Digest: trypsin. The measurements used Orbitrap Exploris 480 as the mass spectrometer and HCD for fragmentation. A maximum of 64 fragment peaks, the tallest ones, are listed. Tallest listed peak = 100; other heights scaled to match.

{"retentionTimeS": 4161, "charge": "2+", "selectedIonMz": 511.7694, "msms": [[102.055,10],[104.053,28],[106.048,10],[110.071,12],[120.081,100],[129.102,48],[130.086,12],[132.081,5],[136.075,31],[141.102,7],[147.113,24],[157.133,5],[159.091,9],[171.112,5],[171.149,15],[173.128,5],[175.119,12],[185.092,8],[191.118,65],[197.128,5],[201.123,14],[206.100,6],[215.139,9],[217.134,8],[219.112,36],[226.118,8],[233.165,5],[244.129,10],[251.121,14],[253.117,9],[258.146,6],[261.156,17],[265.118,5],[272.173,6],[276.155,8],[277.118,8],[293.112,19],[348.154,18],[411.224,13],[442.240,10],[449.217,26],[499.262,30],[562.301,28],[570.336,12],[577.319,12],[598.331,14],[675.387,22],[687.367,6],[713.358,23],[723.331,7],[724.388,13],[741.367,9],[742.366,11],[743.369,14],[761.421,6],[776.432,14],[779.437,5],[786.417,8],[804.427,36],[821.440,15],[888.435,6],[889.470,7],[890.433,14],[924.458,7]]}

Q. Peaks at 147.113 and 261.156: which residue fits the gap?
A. The step is 114.043; asparagine (N) has residue mass 114.043 and matches it.

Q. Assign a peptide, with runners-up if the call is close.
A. AFEIIGMNK
Match probability: 0.99
Runners-up: none

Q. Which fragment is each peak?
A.
  102.055 imm(E)
  104.053 imm(M)
  120.081 imm(F)
  129.102 y1-H2O
  130.086 y1-NH3
  147.113 y1
  171.112 internal IG
  191.118 a2
  219.112 b2
  244.129 y2-NH3
  261.156 y2
  277.118 internal FE
  348.154 b3
  449.217 y4
  562.301 y5
  675.387 y6
  786.417 y7-H2O
  804.427 y7

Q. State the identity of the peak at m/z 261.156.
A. m/z 261.156 represents y2, namely the last 2 residues (NK), charge 1+.

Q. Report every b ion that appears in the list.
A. b2 and b3.